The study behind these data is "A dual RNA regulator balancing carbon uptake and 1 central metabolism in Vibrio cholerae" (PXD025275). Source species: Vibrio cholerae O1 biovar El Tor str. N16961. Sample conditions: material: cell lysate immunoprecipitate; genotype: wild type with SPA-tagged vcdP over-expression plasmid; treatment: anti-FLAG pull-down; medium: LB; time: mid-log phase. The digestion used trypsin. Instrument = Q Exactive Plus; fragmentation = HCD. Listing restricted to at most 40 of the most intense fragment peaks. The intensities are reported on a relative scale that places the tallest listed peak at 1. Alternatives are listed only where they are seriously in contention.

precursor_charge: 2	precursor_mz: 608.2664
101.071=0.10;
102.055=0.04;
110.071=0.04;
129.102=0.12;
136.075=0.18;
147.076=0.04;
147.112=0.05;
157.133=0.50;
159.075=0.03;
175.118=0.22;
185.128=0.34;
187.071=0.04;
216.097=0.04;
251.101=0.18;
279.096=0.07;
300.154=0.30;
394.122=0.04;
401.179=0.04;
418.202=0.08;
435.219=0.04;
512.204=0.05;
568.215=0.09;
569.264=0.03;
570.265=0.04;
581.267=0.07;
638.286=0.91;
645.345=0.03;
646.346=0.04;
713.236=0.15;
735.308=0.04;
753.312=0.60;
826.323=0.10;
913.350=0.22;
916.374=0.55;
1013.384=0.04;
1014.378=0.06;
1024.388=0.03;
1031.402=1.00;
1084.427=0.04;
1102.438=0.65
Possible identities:
- IADYDGYNER (prob. 0.99)
Modified residues: none; Elemental formula: C52H74N14O20; Calculated mass: 1214.5204 Da; Precursor mass error: -1.8 ppm; Matched intensity: 84%; Cleavages seen: 8 of 9; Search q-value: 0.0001; Organism: Vibrio cholerae; Neutral mass: 1214.518 Da; Stretches of unproven order: N8-E9
Peak labels: [(1031.402, "y8+"), (638.286, "y5+"), (1102.438, "y9+"), (753.312, "y6+"), (916.374, "y7+"), (157.133, "a2+"), (185.128, "b2+"), (300.154, "b3+"), (175.118, "y1+"), (136.075, "imm. Y"), (251.101, "int DY-CO"), (418.202, "y3+"), (581.267, "y4+"), (279.096, "int DY"), (1014.378, "y8-NH3+"), (187.071, "int AD"), (1013.384, "y8-H2O+"), (394.122, "int DYD"), (401.179, "y3-NH3+"), (102.055, "imm. E"), (735.308, "y6-H2O+"), (1084.427, "y9-H2O+"), (1024.388, "b9-NH3+"), (159.075, "int AD-CO")]